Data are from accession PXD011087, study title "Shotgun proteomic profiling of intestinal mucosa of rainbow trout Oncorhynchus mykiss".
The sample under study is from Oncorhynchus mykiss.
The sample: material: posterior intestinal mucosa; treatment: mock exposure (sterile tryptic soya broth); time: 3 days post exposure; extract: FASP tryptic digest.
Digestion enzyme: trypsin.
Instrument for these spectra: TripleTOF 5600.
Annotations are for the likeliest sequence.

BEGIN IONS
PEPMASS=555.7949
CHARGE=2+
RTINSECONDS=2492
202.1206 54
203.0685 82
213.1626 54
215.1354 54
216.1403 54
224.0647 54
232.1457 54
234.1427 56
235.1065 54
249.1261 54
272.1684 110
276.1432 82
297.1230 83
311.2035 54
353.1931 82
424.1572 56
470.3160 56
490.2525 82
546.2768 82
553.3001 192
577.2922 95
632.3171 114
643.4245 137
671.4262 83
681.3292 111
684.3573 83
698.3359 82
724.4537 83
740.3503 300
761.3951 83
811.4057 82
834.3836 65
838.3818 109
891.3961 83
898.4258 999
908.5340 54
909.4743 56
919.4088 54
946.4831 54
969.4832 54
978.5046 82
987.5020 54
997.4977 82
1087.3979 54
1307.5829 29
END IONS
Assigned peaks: y4 (490.25), y5 +S (577.29), y6 +Y (740.35), y7 +A (811.41), y8 +S (898.43), y9 +V (997.50), b2 +LV (213.16)
Peptide: LVSAYSLDSR (99%)
Modified residues: none
Molecular formula: C48H79N13O17
Calculated mass: 1109.5717 Da
Matched intensity: 37%
Measured neutral mass: 1109.575 Da
Order not shown by the fragments: L7-R10